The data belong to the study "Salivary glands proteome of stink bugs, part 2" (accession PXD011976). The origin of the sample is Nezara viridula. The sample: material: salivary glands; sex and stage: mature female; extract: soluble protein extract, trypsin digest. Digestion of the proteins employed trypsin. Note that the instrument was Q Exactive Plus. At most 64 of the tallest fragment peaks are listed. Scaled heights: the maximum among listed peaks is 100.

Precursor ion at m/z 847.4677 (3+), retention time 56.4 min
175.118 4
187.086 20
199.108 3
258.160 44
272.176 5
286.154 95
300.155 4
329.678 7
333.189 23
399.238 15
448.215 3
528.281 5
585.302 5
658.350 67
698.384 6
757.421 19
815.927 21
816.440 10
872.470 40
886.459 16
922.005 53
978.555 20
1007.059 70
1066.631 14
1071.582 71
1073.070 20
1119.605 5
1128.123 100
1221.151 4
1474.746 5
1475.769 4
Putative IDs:
* VWLEGLVLRPTYNLEVPLDSAR: secure
Chemical formula: C117H186N30O33 | Calculated mass: 2539.3799 Da | Mass error: +0.6 ppm | Intensity explained: 93% | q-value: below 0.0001 | Protein: 26S proteasome non-ATPase regulatory subunit 2 (NEZAVI_LOCUS13276, A0A9P0MVE6) | Residues: 315-336 | Organism: Nezara viridula | Order not fixed by the main ion series: P10-L14, P17-L18, S20-A21
Fragment assignments:
175.118: y(1)
199.108: int. PT
258.160: a(2)
286.154: b(2)
300.155: int. LEG
329.678: y(6)++
333.189: y(3)
399.238: b(3)
448.215: y(4)
528.281: b(4)
585.302: b(5)
658.350: y(6)
698.384: b(6)
757.421: y(7)
815.927: y(14)++
872.470: y(15)++
886.459: y(8)
922.005: y(16)++
978.555: y(17)++
1007.059: y(18)++
1066.631: b(9)
1071.582: y(19)++
1119.605: y(20)-NH3++
1128.123: y(20)++
1221.151: y(21)++
1474.746: y(13)